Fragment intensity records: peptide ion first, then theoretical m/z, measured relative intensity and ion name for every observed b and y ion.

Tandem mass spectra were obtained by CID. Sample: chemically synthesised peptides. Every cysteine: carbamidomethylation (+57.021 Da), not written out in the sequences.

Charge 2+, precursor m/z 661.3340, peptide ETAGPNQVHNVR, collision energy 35
(274.1874,104) y2
(388.2303,375) y3
(433.7332,42) y7++
(482.2596,417) y8++
(510.7703,1000) y9++
(525.2892,812) y4
(546.2889,938) y10++
(570.2518,83) b6
(574.2782,21) b11++
(596.8127,521) y11++
(624.3576,292) y5
(752.4162,146) y6
(797.3788,62) b8
(866.4591,83) y7
(934.4377,104) b9
(963.5119,229) y8
(1020.5333,125) y9
(1048.4806,62) b10
(1091.5704,21) y10
(1147.5491,146) b11

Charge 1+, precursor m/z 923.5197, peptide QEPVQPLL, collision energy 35
(342.2387,160) y3
(454.2296,50) b4
(470.2973,100) y4
(582.2882,540) b5
(666.4185,1000) y6
(679.3409,30) b6
(792.4250,230) b7
(795.4611,10) y7

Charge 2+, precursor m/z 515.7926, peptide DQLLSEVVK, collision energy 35
(147.1128,10) y1
(244.0928,590) b2
(246.1812,30) y2
(345.2496,20) y3
(357.1768,400) b3
(394.2498,20) y7++
(458.2791,30) y8++
(470.2609,240) b4
(474.2922,80) y4
(557.2930,30) b5
(561.3243,560) y5
(674.4083,850) y6
(686.3356,20) b6
(785.4039,50) b7
(787.4924,1000) y7
(884.4724,120) b8